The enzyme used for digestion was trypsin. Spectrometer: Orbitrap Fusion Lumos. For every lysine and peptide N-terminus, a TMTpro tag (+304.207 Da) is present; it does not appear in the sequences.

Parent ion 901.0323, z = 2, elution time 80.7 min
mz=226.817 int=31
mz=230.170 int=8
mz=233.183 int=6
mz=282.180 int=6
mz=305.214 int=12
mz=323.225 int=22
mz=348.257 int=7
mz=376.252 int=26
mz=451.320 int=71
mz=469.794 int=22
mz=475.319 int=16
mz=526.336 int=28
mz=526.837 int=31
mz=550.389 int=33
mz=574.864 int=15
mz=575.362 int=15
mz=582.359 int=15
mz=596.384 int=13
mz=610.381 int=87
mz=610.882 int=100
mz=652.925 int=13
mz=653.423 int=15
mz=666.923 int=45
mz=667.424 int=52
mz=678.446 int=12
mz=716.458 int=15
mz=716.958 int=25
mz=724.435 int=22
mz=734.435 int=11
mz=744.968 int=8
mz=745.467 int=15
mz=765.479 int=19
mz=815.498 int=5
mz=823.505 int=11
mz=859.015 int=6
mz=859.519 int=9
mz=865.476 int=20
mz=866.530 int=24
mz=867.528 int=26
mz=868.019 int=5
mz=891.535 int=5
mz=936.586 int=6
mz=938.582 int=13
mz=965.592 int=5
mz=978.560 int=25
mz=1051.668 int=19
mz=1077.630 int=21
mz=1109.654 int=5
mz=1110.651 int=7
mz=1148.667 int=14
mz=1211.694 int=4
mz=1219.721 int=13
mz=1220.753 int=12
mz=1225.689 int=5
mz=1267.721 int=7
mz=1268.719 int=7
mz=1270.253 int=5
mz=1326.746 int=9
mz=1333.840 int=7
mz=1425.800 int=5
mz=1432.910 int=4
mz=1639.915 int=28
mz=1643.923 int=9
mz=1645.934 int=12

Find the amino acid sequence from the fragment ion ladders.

With m/z 901.0323 and charge 2+, the precursor has a neutral mass of 1800.050 Da.

y-ion ladder, read starting at the C-terminus, from H2O plus a proton (19.018):
y1 451.320: +432.302 = K(+304.21)
y2 582.359: +131.039 = M
y4 724.435: +142.076 = possibly A + A
y5 823.505: +99.070 = V
y6 936.586: +113.081 = L/I
y? 1225.689: +289.103 = a gap that fits C + W (order open)
y? 1326.746: +101.057 = T
y? 1425.800: +99.054 = V
Remainder from the last y ion to MH+: 375.26 = A with the terminal +304.21

Start at 1.007 (a proton) and follow the b series from the N-terminus:
b1 376.252: +375.245 = A with the terminal +304.21
b2 475.319: +99.067 = V
b? 734.435: +259.116 = a gap that fits C + R, or M + Q (order open)
b? 865.476: +131.041 = M
b? 978.560: +113.084 = L/I
b? 1077.630: +99.070 = V
b? 1148.667: +71.037 = A
Between the last b ion and the whole peptide (MH+ - H2O): 634.38 = a gap, not read here

Between the cleavages of b 734.435 and y 1225.689, by the precursor mass: 158.06 = a gap that fits A + S, or G + T (order open)
Between the cleavages of b 1148.667 and y 582.359, by the precursor mass: 71.04 = A

These singly charged ions give only part of the sequence: AVT[158.06]MLVAAMK. Read L as L or I.

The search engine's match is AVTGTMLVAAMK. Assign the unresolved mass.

158.06: GT, 158.069 by calculation
Total: 1800.050 Da calculated, 1800.050 Da from the precursor.

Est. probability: 0.99
Annotated peaks: y1 at 451.320, y2 at 582.359, y4 at 724.435, y5 at 823.505, y6 at 936.586, y9 at 1225.689, y10 at 1326.746, y11 at 1425.800, b1 at 376.252, b2 at 475.319, b5 at 734.435, b6 at 865.476, b7 at 978.560, b8 at 1077.630, b9 at 1148.667, a1 at 348.257, tag ion at 305.214